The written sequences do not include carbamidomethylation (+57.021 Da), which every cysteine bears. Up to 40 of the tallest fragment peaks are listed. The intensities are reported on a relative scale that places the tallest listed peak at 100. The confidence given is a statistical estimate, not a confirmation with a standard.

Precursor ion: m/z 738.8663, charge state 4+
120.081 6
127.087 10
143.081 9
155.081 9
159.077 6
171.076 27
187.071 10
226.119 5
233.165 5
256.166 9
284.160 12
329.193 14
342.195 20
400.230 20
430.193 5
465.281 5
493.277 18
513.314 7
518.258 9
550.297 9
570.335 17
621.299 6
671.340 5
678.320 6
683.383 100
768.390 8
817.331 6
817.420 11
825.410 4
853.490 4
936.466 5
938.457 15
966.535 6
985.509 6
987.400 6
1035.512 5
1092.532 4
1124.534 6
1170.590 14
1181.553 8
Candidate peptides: no reliable match
Precursor neutral mass: 2951.436 Da

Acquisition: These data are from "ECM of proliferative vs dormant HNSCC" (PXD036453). Species in the dataset: Homo sapiens and Mus musculus. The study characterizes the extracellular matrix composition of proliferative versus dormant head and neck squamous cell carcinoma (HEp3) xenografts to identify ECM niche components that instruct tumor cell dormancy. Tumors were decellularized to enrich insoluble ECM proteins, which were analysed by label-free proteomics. The sample: strain: HEp3; material: tumor xenograft; health: head and neck squamous cell carcinoma; tumor state: proliferative; extract: decellularized ECM-enriched insoluble fraction. Cleavage enzyme: trypsin. Analysis was carried out on LTQ Orbitrap Velos.